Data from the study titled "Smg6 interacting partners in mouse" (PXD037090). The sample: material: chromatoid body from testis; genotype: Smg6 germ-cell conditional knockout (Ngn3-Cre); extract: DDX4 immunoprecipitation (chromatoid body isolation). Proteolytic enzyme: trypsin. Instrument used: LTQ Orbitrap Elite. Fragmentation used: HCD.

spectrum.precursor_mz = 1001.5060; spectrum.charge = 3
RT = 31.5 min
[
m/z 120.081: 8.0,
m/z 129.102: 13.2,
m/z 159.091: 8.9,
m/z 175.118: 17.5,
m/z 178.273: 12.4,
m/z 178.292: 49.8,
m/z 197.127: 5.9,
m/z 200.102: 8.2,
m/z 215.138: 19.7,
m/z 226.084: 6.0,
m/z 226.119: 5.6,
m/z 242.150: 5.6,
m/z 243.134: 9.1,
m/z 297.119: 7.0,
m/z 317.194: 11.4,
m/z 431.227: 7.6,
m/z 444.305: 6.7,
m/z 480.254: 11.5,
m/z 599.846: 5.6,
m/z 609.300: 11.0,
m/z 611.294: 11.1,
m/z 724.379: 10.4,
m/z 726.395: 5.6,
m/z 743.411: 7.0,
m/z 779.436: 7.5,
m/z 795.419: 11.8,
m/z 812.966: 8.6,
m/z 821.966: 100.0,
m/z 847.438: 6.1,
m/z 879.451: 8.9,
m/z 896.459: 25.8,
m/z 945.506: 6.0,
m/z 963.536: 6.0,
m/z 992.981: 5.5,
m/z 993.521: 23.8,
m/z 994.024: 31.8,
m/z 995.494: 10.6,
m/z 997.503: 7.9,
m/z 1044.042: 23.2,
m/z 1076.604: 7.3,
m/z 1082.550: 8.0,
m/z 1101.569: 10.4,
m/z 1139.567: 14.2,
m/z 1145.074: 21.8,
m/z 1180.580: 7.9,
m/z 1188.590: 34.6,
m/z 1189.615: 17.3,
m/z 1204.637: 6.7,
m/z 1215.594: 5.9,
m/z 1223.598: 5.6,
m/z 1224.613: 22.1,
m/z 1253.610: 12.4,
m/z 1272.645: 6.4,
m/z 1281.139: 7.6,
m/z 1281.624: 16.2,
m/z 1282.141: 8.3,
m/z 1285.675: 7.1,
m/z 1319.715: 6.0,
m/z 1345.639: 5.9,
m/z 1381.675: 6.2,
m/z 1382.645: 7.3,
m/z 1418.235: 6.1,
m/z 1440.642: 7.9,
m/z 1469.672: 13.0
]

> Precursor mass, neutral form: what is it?
3001.496 Da, which is the difference m/z − 1.00728 multiplied by 3.

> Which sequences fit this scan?
LAGILSHSPSLLNETSENGWTALMYAAR (confident, 99%)

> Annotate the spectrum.
159.091,imm(W)
175.118,y1
242.150,b3
317.194,y3
480.254,y4
611.294,y5
724.379,y6
779.436,b8
795.419,y7
879.451,y8-NH3
896.459,y8
945.506,b10-H2O
963.536,b10
995.494,prec-H2O³⁺
1076.604,b11
1082.550,y9
1139.567,y10
1215.594,y22-H2O²⁺
1253.610,y11
1382.645,y12
1469.672,y13